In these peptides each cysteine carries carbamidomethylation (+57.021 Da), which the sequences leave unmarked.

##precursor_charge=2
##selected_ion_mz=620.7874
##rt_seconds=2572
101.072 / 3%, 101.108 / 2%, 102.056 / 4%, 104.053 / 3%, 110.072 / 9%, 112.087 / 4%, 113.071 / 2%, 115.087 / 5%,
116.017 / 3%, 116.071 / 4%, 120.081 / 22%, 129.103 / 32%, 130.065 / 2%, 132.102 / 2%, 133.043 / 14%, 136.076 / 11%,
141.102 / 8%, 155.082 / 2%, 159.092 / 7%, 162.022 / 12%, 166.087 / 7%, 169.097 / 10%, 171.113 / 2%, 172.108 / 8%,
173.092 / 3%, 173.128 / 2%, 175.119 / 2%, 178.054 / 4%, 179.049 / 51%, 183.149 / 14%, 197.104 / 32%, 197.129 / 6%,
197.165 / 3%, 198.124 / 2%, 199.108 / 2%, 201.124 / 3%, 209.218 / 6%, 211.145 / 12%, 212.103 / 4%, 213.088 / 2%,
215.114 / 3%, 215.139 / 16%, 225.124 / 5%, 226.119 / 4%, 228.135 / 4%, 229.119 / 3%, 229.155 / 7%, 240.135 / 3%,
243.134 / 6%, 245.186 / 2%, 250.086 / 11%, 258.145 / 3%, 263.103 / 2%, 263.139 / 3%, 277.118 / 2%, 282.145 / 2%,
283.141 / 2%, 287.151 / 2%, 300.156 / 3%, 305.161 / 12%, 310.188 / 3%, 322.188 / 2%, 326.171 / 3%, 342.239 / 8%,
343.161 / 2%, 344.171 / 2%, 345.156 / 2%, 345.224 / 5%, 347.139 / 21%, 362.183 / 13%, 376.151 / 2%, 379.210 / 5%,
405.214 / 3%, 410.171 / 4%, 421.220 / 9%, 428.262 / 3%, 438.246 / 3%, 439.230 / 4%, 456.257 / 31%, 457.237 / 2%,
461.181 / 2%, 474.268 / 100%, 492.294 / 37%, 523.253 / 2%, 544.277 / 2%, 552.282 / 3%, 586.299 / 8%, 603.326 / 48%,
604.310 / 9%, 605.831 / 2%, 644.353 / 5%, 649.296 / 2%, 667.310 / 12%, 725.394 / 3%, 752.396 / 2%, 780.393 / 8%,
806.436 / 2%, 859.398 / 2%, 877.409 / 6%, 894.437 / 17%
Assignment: KEFFDINPAC
Confidence: 0.99
Mods: only the fixed ones
Chemical formula: C56H81N13O17S
Calculated mass: 1239.5594 Da
Protein: Lethal giant larvae homologue 2 domain-containing protein (BOX15_Mlig021097g1, A0A267EPQ3)
Species: Macrostomum lignano
Neutral mass: 1239.560 Da
Residues whose order the peaks leave open: K1-E2
Fragment assignments:
- 101.108: a1
- 102.056: imm(E)
- 120.081: imm(F)
- 133.043: imm(C(cam))
- 179.049: y1
- 240.135: b2-H2O
- 250.086: y2
- 258.145: b2
- 283.141: int(NPA)
- 343.161: int(DIN)
- 347.139: y3
- 405.214: b3
- 410.171: int(FFD)
- 461.181: y4
- 523.253: b9-NH3++
- 552.282: b4
- 649.296: b5-H2O
- 667.310: b5
- 752.396: a6
- 780.393: b6
- 877.409: b7-NH3
- 894.437: b7

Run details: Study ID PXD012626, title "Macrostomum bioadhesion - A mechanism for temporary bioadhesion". The origin of the sample is Macrostomum lignano. Protease for the digest: Lys-N. Recorded with HCD fragmentation (instrument: Q Exactive).